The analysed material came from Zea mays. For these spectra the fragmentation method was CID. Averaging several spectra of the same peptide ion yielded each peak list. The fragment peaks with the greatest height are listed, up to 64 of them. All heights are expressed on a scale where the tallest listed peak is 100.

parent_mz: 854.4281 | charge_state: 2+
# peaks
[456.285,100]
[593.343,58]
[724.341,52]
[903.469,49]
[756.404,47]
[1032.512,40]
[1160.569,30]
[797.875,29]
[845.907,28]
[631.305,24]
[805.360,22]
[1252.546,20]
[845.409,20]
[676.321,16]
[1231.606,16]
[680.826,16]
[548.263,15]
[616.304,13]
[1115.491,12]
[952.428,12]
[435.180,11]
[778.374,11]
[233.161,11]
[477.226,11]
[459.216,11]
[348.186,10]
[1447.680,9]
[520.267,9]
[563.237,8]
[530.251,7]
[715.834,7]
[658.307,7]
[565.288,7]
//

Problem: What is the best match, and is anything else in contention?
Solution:
* IFSEAQEFYHPIAR 99%

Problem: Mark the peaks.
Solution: {"233.161": "a2", "348.186": "b3", "435.180": "internal FSEA", "456.285": "y4", "459.216": "b4-18", "477.226": "b4", "520.267": "a5", "530.251": "b5-18", "548.263": "b5", "593.343": "y5", "616.304": "y10^2", "658.307": "b6-18", "676.321": "b6", "680.826": "y11^2", "715.834": "y12-17^2", "724.341": "y12^2", "756.404": "y6", "797.875": "y13^2", "805.360": "b7", "845.409": "precursor-18^2", "845.907": "precursor-17^2", "903.469": "y7", "952.428": "b8", "1032.512": "y8", "1115.491": "b9", "1160.569": "y9", "1231.606": "y10", "1252.546": "b10", "1447.680": "y12"}

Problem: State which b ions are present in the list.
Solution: b3, b4, b5, b6, b7, b8, b9 and b10.

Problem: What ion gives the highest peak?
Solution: The ion at m/z 456.285 is y4, corresponding to the last 4 residues (PIAR), charge 1+.